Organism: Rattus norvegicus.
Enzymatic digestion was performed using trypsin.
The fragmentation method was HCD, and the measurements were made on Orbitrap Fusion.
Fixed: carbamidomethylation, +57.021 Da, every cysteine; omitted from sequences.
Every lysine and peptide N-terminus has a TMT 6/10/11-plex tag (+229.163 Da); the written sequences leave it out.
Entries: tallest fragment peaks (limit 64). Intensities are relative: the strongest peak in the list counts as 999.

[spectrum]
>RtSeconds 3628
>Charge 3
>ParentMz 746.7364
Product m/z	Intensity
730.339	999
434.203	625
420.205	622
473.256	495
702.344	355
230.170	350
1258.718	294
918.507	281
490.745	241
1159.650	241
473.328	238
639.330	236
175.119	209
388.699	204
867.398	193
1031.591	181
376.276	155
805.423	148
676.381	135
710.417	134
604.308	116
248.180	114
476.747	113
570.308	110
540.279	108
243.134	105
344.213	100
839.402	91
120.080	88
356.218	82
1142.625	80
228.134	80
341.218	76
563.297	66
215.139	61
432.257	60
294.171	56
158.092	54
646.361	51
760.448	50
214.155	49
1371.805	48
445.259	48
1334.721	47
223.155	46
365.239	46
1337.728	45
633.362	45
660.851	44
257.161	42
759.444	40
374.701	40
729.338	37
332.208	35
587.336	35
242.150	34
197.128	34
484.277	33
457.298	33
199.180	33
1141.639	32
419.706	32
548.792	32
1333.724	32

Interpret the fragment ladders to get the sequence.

The precursor m/z of 746.7364 at charge 3+ translates to a neutral mass of 2237.187 Da.

y ladder (C-terminus first), start = water + proton (19.018):
y1 175.119: +156.101 = R
y 432.257: +257.138 = a gap that fits R + T (order open)
y 563.297: +131.040 = M
y 676.381: +113.084 = L/I
y 805.423: +129.042 = E
y 918.507: +113.084 = L/I
y 1031.591: +113.084 = L/I
y 1159.650: +128.059 = Q
y 1258.718: +99.068 = V
y 1371.805: +113.087 = L/I
MH+ exceeds the last y ion by 866.39, corresponding to an unread stretch

Reading the b ions from the N-terminus, with a proton (1.007) as the start:
b1 344.213: +343.206 = N with the terminal +229.16
b2 473.256: +129.043 = E
b3 570.308: +97.052 = P
b4 730.339: +160.031 = C(+57.02)
b5 867.398: +137.059 = H

These singly charged ions give only part of the sequence: NEPCHLVQLLELM[257.138 Da]R. Each L may be isoleucine.

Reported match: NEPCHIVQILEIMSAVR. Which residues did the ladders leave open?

SAV weighs 257.138, for the gap of 257.138.
Peptide mass: 2237.186 Da (calculated).

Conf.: firm, 99%
Peak annotations: y1 at 175.119; y4 at 432.257; y5 at 563.297; y6 at 676.381; y7 at 805.423; y8 at 918.507; y9 at 1031.591; y10 at 1159.650; y11 at 1258.718; y12 at 1371.805; b1 at 344.213; b2 at 473.256; b3 at 570.308; b4 at 730.339; b5 at 867.398; b5^2+ at 434.203; b6^2+ at 490.745; b7^2+ at 540.279; b8^2+ at 604.308; b9^2+ at 660.851; y1-NH3 at 158.092; y2-NH3 at 257.161; y10-H2O at 1141.639; y10-NH3 at 1142.625; a2 at 445.259; a4 at 702.344; a5 at 839.402; QI-CO internal at 214.155; LE-CO internal at 215.139; VQ internal at 228.134; QI internal at 242.150; LE internal at 243.134; IVQ internal at 341.218; ILE internal at 356.218; QILE internal at 484.277; whole tag at 230.170